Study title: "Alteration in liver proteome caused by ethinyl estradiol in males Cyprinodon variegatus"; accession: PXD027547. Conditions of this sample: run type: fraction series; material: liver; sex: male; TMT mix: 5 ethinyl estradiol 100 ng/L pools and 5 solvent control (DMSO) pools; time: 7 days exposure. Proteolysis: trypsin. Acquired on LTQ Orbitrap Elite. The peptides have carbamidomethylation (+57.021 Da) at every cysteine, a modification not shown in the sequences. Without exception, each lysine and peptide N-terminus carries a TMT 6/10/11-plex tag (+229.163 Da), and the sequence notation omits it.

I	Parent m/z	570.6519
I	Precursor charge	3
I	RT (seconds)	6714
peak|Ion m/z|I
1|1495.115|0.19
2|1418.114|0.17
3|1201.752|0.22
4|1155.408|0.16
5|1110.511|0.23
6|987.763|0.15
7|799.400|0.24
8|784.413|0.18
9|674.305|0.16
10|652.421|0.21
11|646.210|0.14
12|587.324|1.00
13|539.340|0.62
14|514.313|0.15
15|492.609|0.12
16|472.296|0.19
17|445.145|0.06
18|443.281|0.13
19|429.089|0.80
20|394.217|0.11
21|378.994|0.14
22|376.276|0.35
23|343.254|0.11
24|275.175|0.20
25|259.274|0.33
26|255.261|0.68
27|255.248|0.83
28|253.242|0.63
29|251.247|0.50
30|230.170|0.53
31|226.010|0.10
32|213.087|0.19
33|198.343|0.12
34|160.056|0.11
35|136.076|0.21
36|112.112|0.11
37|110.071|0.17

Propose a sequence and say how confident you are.
LEDPDGTTLYK (very strong, 99%)

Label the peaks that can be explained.
136.076 = Imm-Y | 230.170 = intact tag | 343.254 = b1 | 376.276 = y1 | 472.296 = b2 | 539.340 = y2 | 587.324 = b3 | 652.421 = y3 | 799.400 = b5

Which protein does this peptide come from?
Transmembrane emp24 domain-containing protein 7 (A0A3Q2GCU6), residues 80 to 90 (other genes whose proteins hold it: 1).

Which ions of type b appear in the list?
b1, b2, b3 and b5.